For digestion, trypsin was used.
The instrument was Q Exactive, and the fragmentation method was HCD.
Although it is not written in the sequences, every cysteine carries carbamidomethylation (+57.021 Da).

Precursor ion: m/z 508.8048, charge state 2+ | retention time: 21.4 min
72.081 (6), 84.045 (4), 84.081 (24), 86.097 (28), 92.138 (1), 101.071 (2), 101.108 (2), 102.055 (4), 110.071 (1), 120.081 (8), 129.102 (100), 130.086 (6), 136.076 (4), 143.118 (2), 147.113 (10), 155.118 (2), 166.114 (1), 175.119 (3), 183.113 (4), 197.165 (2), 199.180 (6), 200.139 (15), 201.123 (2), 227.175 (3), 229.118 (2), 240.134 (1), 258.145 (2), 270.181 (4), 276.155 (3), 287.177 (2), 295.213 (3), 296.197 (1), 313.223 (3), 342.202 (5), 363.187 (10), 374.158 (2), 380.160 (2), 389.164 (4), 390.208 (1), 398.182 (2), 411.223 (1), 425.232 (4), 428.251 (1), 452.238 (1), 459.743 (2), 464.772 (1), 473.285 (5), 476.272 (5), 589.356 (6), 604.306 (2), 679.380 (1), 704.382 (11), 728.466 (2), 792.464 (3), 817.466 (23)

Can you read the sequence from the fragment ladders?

For precursor m/z 508.8048 and charge 2+: neutral mass 1015.595 Da.

y ions in order from the C-terminus, measured from water plus a proton (19.018):
y1 147.113: +128.095 = K
y2 276.155: +129.042 = E
y3 363.187: +87.032 = S
y4 476.272: +113.085 = L/I
y5 589.356: +113.084 = L/I
y6 704.382: +115.026 = D
y7 817.466: +113.084 = L/I
Gap from the last y ion to MH+: 199.14 = a gap, perhaps A + K

b series, N-terminal end first, starting from the mass of a proton (1.007):
b2 200.139: +199.132 = a gap, perhaps A + K
b3 313.223: +113.084 = L/I
b4 428.251: +115.028 = D

Together the steps give <gap 199.132>LDLLSEK, with each open stretch written as its mass. Read L as L or I.

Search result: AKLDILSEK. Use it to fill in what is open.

AK weighs 199.132, for the gap of 199.132.
Peptide mass: 1015.591 Da (calculated).

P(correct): 0.99
What each peak is:
immonium E-H2O	84.045
immonium K-NH3	84.081
immonium L/I	86.097
immonium K	101.108
immonium E	102.055
y1-H2O	129.102
y1-NH3	130.086
y1	147.113
b2-NH3	183.113
b2	200.139
y2-H2O	258.145
y2	276.155
b3-H2O	295.213
b3-NH3	296.197
b3	313.223
internal LDI	342.202
y3	363.187
b4-NH3	411.223
b4	428.251
y8-NH3²⁺	464.772
y8²⁺	473.285
y4	476.272
y5	589.356
y6	704.382
y7	817.466